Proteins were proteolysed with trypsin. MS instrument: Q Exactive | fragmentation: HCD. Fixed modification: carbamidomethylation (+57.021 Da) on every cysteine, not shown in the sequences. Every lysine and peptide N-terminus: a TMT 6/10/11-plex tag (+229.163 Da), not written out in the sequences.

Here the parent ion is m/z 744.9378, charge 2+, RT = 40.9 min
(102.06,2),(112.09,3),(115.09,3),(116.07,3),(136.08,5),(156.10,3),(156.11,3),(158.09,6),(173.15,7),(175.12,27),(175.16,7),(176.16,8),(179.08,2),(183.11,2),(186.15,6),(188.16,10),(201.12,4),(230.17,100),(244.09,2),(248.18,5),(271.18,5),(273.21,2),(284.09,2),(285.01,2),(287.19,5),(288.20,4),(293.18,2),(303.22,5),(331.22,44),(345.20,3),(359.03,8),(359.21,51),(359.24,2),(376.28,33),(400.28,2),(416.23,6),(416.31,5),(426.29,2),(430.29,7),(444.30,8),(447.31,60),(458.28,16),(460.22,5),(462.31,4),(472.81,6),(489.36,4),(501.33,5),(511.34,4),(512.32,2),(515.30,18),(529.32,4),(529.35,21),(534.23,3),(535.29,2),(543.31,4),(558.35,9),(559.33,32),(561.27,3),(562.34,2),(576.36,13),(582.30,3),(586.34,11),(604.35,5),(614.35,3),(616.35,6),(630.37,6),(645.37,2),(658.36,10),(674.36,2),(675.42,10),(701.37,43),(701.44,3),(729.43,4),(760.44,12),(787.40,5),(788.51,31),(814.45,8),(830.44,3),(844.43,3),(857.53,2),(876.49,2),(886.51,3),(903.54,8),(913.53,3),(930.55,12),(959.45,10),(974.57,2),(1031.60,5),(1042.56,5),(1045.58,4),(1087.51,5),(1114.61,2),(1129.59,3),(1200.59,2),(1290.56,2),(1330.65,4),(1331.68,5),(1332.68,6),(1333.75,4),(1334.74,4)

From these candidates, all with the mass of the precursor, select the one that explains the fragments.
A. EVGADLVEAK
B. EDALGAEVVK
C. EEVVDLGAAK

A

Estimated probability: 99%
Fragment ions: y1 376.28; y2 447.31; y3 576.36; y4 675.42; y5 788.51; y6 903.54; y7 974.57; y8 1031.60; b1 359.21; b2 458.28; b3 515.30; b4 586.34; b5 701.37; b6 814.45; b7 913.53; b8 1042.56; y3-H2O 558.35; y3-NH3 559.33; y6-NH3 886.51; a1 331.22; a2 430.29; internal-GAD 244.09; immonium E 102.06; cleaved tag 230.17